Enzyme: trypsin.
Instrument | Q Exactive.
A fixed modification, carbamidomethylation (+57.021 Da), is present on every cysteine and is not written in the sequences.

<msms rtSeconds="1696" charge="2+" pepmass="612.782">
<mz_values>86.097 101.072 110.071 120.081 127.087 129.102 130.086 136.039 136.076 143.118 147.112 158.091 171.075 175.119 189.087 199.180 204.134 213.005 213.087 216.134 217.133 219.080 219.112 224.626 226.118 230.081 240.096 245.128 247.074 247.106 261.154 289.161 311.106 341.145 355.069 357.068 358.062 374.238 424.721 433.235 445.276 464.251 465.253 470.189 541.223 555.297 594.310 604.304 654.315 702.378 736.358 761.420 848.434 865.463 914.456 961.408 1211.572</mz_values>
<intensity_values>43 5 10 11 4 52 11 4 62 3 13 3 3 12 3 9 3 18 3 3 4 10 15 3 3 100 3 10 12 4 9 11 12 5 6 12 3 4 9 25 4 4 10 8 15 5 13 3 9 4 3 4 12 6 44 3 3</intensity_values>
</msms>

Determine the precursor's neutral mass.
The m/z less the proton mass (1.00728), all multiplied by 2, is 1223.549 Da.

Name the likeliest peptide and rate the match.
{"YM(+15.99)PDQEALNK": "confident, 99%"}

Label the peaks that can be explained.
86.097 imm L/I, 101.072 imm Q, 129.102 y1-H2O, 130.086 y1-NH3, 136.076 imm Y, 147.112 y1, 247.106 b2-CH4SO, 261.154 y2, 311.106 b2, 341.145 int. PDQ, 374.238 y3, 445.276 y4, 470.189 int. PDQE, 541.223 int. PDQEA, 702.378 y6, 914.456 y8

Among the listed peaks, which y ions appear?
y1, y2, y3, y4, y6 and y8.

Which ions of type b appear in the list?
b2.